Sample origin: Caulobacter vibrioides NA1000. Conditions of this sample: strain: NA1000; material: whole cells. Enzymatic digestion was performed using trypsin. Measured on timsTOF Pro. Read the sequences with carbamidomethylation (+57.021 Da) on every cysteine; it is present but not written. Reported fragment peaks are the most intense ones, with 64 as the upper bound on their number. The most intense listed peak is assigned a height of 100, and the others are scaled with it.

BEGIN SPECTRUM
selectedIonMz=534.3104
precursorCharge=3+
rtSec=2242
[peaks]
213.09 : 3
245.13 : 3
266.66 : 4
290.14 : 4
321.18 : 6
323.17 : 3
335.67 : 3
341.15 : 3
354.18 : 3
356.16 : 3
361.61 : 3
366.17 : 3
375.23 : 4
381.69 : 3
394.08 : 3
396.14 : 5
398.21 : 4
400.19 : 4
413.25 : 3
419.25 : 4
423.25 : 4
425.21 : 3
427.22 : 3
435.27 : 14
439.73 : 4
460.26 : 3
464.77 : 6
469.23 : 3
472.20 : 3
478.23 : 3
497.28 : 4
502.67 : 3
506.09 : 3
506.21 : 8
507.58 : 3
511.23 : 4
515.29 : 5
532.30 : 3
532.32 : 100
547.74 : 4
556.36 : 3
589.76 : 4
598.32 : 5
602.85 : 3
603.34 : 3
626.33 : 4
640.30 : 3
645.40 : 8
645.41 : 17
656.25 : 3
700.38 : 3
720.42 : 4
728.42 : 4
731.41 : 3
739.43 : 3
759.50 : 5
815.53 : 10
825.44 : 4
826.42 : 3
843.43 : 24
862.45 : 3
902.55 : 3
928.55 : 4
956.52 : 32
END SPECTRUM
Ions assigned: 435.27 y3+, 532.32 y4+, 266.66 y4++, 645.41 y5+, 815.53 y7+, 902.55 y8+, 413.25 b4+, 598.32 b6+, 843.43 b9+, 956.52 b10+, 515.29 y4-NH3+, 825.44 b9-H2O+, 826.42 b9-NH3+, 245.13 int(PF)
Hits: {"VKGQGQTSGIIPFIR": "near certain"}
PTMs: none
Chemical formula: C72H121N21O20
Mass error: -0.2 ppm
Matched intensity: 55%
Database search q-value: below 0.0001
Protein match: Ribonucleoside-diphosphate reductase (CCNA_03607, A0A0H3CC10)
Position in protein: 158-172
Order taken from the database: V1-Q4, G5-Q6, F13-R15